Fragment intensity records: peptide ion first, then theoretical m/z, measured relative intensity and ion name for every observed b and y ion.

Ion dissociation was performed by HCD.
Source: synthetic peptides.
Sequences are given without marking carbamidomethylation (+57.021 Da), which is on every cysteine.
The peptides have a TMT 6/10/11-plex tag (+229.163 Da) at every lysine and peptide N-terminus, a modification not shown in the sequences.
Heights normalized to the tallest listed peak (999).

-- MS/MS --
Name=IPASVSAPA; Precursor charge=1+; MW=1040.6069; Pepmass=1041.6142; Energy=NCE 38
idx;m/z;Intensität;Zuordnung
1;187.108;150;y2
2;258.145;30;y3
3;343.254;999;b1
4;345.177;20;y4
5;440.307;60;b2
6;511.344;130;b3
7;598.376;290;b4
8;697.445;160;b5
9;699.367;20;y8
10;784.477;280;b6
11;855.514;60;b7

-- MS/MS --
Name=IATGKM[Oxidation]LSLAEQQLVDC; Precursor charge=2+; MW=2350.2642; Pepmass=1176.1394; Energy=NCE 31
idx;m/z;Intensität;Zuordnung
1;179.048;80;y1
2;294.075;220;y2
3;343.254;210;b1
4;393.144;60;y3
5;414.291;130;b2
6;506.228;70;y4
7;515.339;80;b3
8;572.361;20;b4
9;634.286;70;y5
10;638.889;70;b8^2+
11;695.431;140;b9^2+
12;730.949;160;b10^2+
13;762.345;50;y6
14;795.470;260;b11^2+
15;859.500;360;b12^2+
16;923.529;979;b13^2+
17;929.618;60;b5
18;962.425;10;y8
19;980.071;999;b14^2+
20;1029.605;589;b15^2+
21;1076.654;30;b6
22;1087.119;500;b16^2+
23;1189.738;40;b7
24;1276.770;30;b8
25;1389.854;40;b9
26;1460.891;40;b10
27;1589.934;30;b11

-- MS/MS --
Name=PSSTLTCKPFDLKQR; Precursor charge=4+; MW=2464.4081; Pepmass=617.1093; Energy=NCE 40
idx;m/z;Intensität;Zuordnung
1;175.119;550;y1
2;303.178;43;y2
3;330.721;29;y3^2+
4;387.263;999;y4^2+
5;414.255;101;b2
6;444.777;43;y5^2+
7;501.287;159;b3
8;550.657;29;y9^3+
9;566.837;203;y7^2+
10;602.335;767;b4
11;660.435;29;y3
12;667.381;203;b8^2+
13;684.727;29;y13^3+
14;713.738;58;y14^3+
15;715.419;203;b5
16;721.753;58;b13^3+
17;745.466;72;y8^2+
18;764.439;217;b14^3+
19;773.519;232;y4
20;789.442;58;b10^2+
21;816.466;145;b6
22;825.482;58;y9^2+
23;846.955;521;b11^2+
24;876.006;159;y10^2+
25;888.546;43;y5
26;903.497;43;b12^2+
27;932.548;101;y11^2+
28;983.071;58;y12^2+
29;1026.587;58;y13^2+
30;1035.615;43;y6
31;1070.103;159;y14^2+
32;1132.668;348;y7

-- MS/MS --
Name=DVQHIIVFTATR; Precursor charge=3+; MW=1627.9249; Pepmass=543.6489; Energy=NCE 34
idx;m/z;Intensität;Zuordnung
1;175.119;70;y1
2;345.197;40;b1
3;347.204;20;y3
4;355.195;999;b4^2+
5;411.737;360;b5^2+
6;444.266;70;b2
7;448.251;70;y4
8;468.279;130;b6^2+
9;517.813;50;b7^2+
10;529.311;20;y9^2+
11;572.324;739;b3
12;595.320;250;y5
13;694.388;430;y6
14;709.383;280;b4
15;807.472;639;y7
16;822.467;10;b5
17;920.556;110;y8

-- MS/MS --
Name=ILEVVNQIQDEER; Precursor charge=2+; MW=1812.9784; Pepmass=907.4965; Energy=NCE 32
idx;m/z;Intensität;Zuordnung
1;175.119;480;y1
2;304.162;420;y2
3;343.254;999;b1
4;433.204;699;y3
5;456.338;480;b2
6;548.231;120;y4
7;585.381;859;b3
8;676.290;130;y5
9;684.449;629;b4
10;783.518;490;b5
11;789.374;140;y6
12;897.561;200;b6
13;917.432;100;y7
14;1025.619;300;b7
15;1031.475;340;y8
16;1130.544;390;y9
17;1138.703;180;b8
18;1229.612;380;y10
19;1266.762;80;b9
20;1358.655;350;y11
21;1381.789;210;b10
22;1471.739;709;y12
23;1510.831;90;b11
24;1639.874;100;b12

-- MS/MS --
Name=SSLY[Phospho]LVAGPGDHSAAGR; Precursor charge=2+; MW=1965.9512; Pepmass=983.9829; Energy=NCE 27
idx;m/z;Intensität;Zuordnung
1;175.119;100;y1
2;232.140;90;y2
3;303.178;110;y3
4;317.202;190;b1
5;374.215;70;y4
6;404.234;90;b2
7;461.247;60;y5
8;517.318;150;b3
9;598.306;999;y6
10;760.348;80;b4
11;867.407;190;y9
12;868.416;90;b15^2+
13;873.432;180;b5
14;924.428;430;y10
15;972.500;360;b6
16;995.465;400;y11
17;1043.538;440;b7
18;1094.534;120;y12
19;1100.559;180;b8
20;1207.618;100;y13
21;1369.660;480;b11

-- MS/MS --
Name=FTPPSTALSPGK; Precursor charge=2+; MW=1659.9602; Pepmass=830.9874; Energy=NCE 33
idx;m/z;Intensität;Zuordnung
1;376.276;90;y1
2;377.239;559;b1
3;433.297;20;y2
4;478.286;999;b2
5;530.350;799;y3
6;543.821;40;y9^2+
7;575.339;20;b3
8;592.348;729;y10^2+
9;617.382;360;y4
10;642.872;40;y11^2+
11;730.466;120;y5
12;759.424;30;b5
13;801.503;100;y6
14;860.472;50;b6
15;902.551;50;y7
16;931.509;70;b7
17;989.583;50;y8
18;1044.593;80;b8
19;1086.636;130;y9
20;1131.625;130;b9
21;1183.688;500;y10
22;1284.736;110;y11

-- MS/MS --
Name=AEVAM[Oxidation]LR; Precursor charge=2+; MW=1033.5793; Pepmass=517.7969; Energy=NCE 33
idx;m/z;Intensität;Zuordnung
1;175.119;999;y1
2;288.203;190;y2
3;301.207;290;b1
4;430.250;460;b2
5;506.276;50;y4
6;529.318;350;b3
7;600.355;949;b4
8;605.344;120;y5
9;734.387;100;y6
10;747.391;569;b5
11;860.475;150;b6

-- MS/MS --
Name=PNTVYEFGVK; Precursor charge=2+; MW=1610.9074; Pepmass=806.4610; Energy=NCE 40
idx;m/z;Intensität;Zuordnung
1;327.223;20;b1
2;376.276;999;y1
3;441.266;519;b2
4;475.344;250;y2
5;532.366;490;y3
6;542.314;959;b3
7;641.382;619;b4
8;679.434;460;y4
9;804.445;360;b5
10;808.477;200;y5
11;933.488;410;b6
12;971.540;270;y6
13;1070.608;60;y7
14;1080.556;120;b7
15;1137.578;130;b8
16;1171.656;40;y8
17;1236.646;40;b9

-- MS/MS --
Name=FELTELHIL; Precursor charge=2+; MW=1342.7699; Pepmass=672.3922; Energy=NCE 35
idx;m/z;Intensität;Zuordnung
1;245.186;30;y2
2;377.239;20;b1
3;382.245;80;y3
4;495.329;10;y4
5;506.281;70;b2
6;550.303;420;b7^2+
7;606.845;50;b8^2+
8;619.365;80;b3
9;720.413;100;b4
10;849.456;799;b5
11;962.540;999;b6
12;1099.599;30;b7

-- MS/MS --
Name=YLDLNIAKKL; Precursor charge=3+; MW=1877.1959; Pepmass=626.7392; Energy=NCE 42
idx;m/z;Intensität;Zuordnung
1;393.234;709;b1
2;423.812;90;y3^2+
3;459.331;150;y4^2+
4;489.360;340;y2
5;506.318;260;b2
6;515.873;100;y5^2+
7;572.895;160;y6^2+
8;621.345;999;b3
9;629.437;380;y7^2+
10;686.950;140;y8^2+
11;695.429;100;b8^2+
12;734.429;230;b4
13;743.492;170;y9^2+
14;846.618;100;y3
15;848.472;380;b5
16;917.655;180;y4
17;961.556;130;b6
18;1030.739;50;y5
19;1032.593;100;b7
20;1144.782;60;y6
21;1257.866;20;y7
22;1372.893;20;y8